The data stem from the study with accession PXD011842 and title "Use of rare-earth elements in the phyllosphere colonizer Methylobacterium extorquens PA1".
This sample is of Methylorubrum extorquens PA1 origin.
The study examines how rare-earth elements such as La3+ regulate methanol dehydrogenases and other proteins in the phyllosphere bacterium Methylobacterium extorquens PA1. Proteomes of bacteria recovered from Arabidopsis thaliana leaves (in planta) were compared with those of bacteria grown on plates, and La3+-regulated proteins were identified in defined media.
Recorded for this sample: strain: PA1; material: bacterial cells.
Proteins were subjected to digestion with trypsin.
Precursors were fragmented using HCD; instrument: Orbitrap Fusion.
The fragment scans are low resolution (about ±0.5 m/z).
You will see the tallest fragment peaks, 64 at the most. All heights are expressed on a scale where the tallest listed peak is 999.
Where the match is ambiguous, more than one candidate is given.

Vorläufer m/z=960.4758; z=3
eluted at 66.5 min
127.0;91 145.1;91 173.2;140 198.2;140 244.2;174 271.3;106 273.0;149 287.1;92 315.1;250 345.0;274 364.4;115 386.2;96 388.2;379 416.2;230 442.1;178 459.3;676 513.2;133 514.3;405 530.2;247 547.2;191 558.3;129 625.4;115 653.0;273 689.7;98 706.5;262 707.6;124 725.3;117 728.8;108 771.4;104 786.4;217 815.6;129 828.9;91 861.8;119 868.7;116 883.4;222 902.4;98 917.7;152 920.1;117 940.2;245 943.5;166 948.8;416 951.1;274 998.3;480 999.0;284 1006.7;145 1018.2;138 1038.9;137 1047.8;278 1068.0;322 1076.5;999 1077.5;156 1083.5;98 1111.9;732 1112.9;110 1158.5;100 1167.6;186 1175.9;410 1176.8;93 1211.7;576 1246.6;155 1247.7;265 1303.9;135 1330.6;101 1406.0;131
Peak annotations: 706.5 [y6], 1006.7 [y8], 1303.9 [y11], 868.7 [y15++], 948.8 [y16++], 998.3 [y17++], 1047.8 [y18++], 1076.5 [y19++], 1111.9 [y20++], 1175.9 [y21++], 1246.6 [y23++], 145.1 [b1], 273.0 [b3], 388.2 [b4], 459.3 [b5], 530.2 [b6], 786.4 [b9], 198.2 [b2-H2O], 707.6 [y6 M+1]
Putative peptide: [+43.0058]-TAGDAAQAGVVC[+57.0215]TTETPSLHYPAIIHR
Confidence in the match: high
Elemental formula: C123H195N37O41S; Calculated monoisotopic mass: 2878.4032 Da; Mass error: +0.8 ppm; Matched intensity: 44%; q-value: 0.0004; Observed mass: 2878.406 Da